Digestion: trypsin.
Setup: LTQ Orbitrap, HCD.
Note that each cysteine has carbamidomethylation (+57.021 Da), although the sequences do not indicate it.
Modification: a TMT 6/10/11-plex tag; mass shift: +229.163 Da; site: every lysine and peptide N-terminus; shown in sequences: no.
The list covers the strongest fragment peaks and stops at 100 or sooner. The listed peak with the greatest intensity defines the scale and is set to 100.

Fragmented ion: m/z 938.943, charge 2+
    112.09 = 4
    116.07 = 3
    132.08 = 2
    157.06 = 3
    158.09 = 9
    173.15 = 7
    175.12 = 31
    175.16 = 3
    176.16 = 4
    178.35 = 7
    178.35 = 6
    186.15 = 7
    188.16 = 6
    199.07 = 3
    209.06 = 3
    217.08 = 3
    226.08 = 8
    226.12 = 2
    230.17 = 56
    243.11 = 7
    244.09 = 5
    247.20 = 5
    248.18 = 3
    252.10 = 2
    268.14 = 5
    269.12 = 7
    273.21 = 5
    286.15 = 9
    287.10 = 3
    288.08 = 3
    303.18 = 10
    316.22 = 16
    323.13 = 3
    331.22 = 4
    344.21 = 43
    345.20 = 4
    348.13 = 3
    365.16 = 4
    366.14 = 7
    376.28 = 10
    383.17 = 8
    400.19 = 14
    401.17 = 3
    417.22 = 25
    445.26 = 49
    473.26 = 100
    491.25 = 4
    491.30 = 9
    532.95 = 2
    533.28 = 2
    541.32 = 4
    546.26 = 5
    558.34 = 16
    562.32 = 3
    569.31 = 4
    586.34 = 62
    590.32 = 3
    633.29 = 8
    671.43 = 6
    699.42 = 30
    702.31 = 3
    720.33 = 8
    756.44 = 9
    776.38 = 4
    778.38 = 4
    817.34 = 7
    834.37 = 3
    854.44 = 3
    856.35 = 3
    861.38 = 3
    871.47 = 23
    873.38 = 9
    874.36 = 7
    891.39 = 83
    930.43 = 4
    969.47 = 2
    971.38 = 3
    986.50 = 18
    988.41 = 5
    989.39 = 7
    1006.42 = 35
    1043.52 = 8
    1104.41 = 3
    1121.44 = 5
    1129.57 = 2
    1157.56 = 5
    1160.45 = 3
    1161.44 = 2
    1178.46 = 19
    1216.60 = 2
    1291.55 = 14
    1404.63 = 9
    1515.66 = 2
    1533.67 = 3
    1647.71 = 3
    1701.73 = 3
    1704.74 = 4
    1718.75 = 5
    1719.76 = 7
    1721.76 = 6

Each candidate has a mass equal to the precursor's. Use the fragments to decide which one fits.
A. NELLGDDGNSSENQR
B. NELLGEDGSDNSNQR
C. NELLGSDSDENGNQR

A fits best. Matching b and y ions: 23 for A, 13 for B and 13 for C.

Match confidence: 0.99
Assignments: y1+ +R at 175.12; y2+ +Q at 303.18; y3+ +N at 417.22; y4+ +E at 546.26; y5+ +S at 633.29; y6+ +S at 720.33; y7+ +N at 834.37; y8+ +G at 891.39; y9+ +D at 1006.42; y10+ +D at 1121.44; y11+ +G at 1178.46; y12+ +L at 1291.55; y13+ +L at 1404.63; y14+ +E at 1533.67; b1+ +N at 344.21; b2+ +E at 473.26; b3+ +L at 586.34; b4+ +L at 699.42; b5+ +G at 756.44; b6+ +D at 871.47; b7+ +D at 986.50; b8+ +G at 1043.52; b9+ +N at 1157.56; y1-NH3+ at 158.09; y2-NH3+ at 286.15; y3-NH3+ at 400.19; y6-H2O+ at 702.31; y7-NH3+ at 817.34; y8-H2O+ at 873.38; y8-NH3+ at 874.36; y9-H2O+ at 988.41; y9-NH3+ at 989.39; y10-NH3+ at 1104.41; y11-H2O+ at 1160.45; y11-NH3+ at 1161.44; y14-H2O+ at 1515.66; b3-NH3+ at 569.31; b6-NH3+ at 854.44; b7-NH3+ at 969.47; a1+ at 316.22; a2+ at 445.26; a3+ at 558.34; a4+ at 671.43; a9+ at 1129.57; precursor-NH3++ at 930.43; internal SE-H2O at 199.07; internal SE at 217.08; internal EN-H2O at 226.08; internal NQ at 243.11; internal EN at 244.09; internal DGN at 287.10; internal GDD at 288.08; internal LGDD at 401.17; immonium R-NH3 at 112.09; cleaved tag at 230.17